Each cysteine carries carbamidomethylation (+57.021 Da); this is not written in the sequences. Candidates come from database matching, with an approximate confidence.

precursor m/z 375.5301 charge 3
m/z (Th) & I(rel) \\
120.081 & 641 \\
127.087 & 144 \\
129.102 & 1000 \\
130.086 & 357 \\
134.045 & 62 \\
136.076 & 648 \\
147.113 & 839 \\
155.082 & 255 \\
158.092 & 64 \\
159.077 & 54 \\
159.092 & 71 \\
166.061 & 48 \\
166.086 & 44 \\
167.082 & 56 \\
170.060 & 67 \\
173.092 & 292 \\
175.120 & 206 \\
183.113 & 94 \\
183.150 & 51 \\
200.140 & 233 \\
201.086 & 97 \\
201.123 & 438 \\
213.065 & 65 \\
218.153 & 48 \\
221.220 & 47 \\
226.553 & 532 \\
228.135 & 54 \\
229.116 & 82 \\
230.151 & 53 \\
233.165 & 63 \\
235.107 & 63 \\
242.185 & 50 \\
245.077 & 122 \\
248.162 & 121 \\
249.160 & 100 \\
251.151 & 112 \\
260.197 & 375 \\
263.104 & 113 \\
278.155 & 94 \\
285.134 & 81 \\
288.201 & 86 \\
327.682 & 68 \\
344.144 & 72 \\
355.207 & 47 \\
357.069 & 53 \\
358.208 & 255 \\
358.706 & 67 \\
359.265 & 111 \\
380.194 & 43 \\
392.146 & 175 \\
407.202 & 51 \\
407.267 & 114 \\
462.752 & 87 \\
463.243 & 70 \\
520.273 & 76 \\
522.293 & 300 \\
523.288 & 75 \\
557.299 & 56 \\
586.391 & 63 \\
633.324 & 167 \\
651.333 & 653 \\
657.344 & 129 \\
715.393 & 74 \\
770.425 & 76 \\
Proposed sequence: AEGPLHLEMK [0.99]
PTMs: none
Molecular formula: C49H81N13O15S
Monoisotopic mass: 1123.5696 Da
Explained intensity: 28%
From protein: Chaperone protein DnaK (dnaK, H9UDN2)
Residues: 266-275
Peptide ends: one end was not made by the enzyme
Matched peaks: 147.113: y(1) | 278.155: y(2) | 407.202: y(3) | 520.273: y(4) | 657.344: y(5) | 770.425: y(6) | 462.752: y(8)++ | 201.086: b(2) | 129.102: y(1)-H2O | 130.086: y(1)-NH3 | 173.092: a(2)

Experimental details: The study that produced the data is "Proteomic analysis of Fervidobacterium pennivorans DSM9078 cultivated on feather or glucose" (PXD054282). Species: Fervidobacterium pennivorans DSM 9078. Sample details: strain: DSM 9078; genome: CP003260. Proteolysis: trypsin. The experiment used Orbitrap Exploris 480 as its mass spectrometer.